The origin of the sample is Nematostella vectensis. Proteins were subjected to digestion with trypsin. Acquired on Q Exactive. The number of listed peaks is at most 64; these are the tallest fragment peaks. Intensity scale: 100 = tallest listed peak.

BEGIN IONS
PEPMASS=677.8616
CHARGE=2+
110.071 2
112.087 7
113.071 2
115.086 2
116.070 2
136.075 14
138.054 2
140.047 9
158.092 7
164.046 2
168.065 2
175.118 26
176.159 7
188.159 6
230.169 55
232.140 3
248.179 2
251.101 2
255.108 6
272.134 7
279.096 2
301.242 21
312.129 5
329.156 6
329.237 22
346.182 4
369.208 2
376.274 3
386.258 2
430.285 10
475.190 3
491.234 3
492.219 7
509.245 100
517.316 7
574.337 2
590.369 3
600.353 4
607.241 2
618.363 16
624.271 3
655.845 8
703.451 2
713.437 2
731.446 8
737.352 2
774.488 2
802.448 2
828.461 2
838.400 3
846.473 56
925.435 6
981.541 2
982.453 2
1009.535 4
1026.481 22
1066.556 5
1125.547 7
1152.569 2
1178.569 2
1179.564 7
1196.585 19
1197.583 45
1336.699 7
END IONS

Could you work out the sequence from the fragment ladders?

The precursor, m/z 677.8616 with charge state 2+, has neutral mass 1353.709 Da.

y-ion ladder, read starting at the C-terminus, from H2O plus a proton (19.018):
y1 175.118: +156.100 = R
y3 346.182: +171.064 = tentatively G + N, order unknown
y4 509.245: +163.063 = Y
y5 624.271: +115.026 = D
y6 737.352: +113.081 = L/I
y7 838.400: +101.048 = T
y8 925.435: +87.035 = S
y9 1026.481: +101.046 = T
The whole peptide (MH+) lies 328.23 above the last y ion, matching V with the terminal +229.16

b series read N-terminus first; origin at a proton (1.007):
b1 329.237: +328.230 = V with the terminal +229.16
b2 430.285: +101.048 = T
b3 517.316: +87.031 = S
b4 618.363: +101.047 = T
b5 731.446: +113.083 = L/I
b6 846.473: +115.027 = D
b7 1009.535: +163.062 = Y
b8 1066.556: +57.021 = G
The whole peptide (MH+ - H2O) lies 270.15 above the last b ion, matching tentatively N + R, order unknown

The complement of y 175.118 lies 114.05 from b 1066.556: N

We match the spectrum to [TMT6plex]-VTSTIDYGNR, calculated mass 1353.709 Da. Telling L from I takes more than these masses.

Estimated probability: 0.99
Interpreted peaks: {"y1": 175.12, "y3": 346.18, "y4": 509.25, "y5": 624.27, "y6": 737.35, "y7": 838.40, "y8": 925.44, "y9": 1026.48, "b1": 329.24, "b2": 430.29, "b3": 517.32, "b4": 618.36, "b5": 731.45, "b6": 846.47, "b7": 1009.54, "b8": 1066.56, "y1-NH3": 158.09, "y2-NH3": 272.13, "y3-NH3": 329.16, "y4-H2O": 491.23, "y4-NH3": 492.22, "y5-NH3": 607.24, "b4-H2O": 600.35, "b5-H2O": 713.44, "b6-H2O": 828.46, "a1": 301.24, "a4": 590.37, "a5": 703.45, "a7": 981.54, "internal DY-CO": 251.10, "internal DY": 279.10, "imm(R-NH3)": 112.09, "imm(Y)": 136.08, "intact tag": 230.17}